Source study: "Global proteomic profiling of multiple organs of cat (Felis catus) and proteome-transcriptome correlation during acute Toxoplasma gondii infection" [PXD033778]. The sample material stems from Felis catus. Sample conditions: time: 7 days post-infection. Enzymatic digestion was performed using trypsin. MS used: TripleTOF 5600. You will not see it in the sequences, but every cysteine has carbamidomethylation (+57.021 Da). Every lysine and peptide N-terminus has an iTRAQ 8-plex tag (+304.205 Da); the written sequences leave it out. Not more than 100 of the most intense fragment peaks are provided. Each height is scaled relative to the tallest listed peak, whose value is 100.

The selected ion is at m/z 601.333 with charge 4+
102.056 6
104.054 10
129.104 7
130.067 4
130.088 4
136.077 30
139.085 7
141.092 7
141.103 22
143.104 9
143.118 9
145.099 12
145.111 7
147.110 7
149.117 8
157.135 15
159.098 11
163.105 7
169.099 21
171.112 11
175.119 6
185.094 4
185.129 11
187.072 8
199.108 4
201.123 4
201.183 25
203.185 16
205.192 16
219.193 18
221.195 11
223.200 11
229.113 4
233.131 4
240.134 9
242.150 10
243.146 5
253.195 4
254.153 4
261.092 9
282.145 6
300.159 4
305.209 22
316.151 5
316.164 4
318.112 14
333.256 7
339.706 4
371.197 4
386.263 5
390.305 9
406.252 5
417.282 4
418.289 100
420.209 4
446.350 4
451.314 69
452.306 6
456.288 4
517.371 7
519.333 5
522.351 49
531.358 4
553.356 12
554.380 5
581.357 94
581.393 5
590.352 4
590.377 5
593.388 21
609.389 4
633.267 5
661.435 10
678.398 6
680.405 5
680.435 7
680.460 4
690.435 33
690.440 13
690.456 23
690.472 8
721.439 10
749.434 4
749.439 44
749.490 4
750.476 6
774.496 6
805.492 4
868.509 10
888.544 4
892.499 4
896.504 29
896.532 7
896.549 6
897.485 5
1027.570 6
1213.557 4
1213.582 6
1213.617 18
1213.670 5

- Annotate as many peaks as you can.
  - 451.31: y1 +K
- 522.35: y2 +A
- 593.39: y3 +A
- 690.44: y4 +P
- 892.50: y6 +SD
- 418.29: b1 +L
- 581.36: b2 +Y
- 749.44: b4 +PA
- 896.50: b5 +F
- 1213.62: b8 +MEG
- 390.31: a1
- 553.36: a2
- 143.12: GI-28 internal
- 171.11: GI internal
- 185.13: IA internal
- 187.07: EG internal
- 201.12: LS internal
- 240.13: PAA internal
- 242.15: GIA internal
- 316.16: PAF internal
- 318.11: MEG internal
- 633.27: PAFMEG internal
- 102.06: immonium E
- 104.05: immonium M
- 136.08: immonium Y
- 305.21: whole tag

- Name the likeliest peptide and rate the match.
  LYPAFMEGIALSDPAAK [near certain]

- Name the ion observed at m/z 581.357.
  For m/z 581.357, the assignment is b2: the first 2 residues (LY), charge 1+.

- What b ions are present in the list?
  b1, b2, b4, b5 and b8.

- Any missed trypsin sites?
  None present.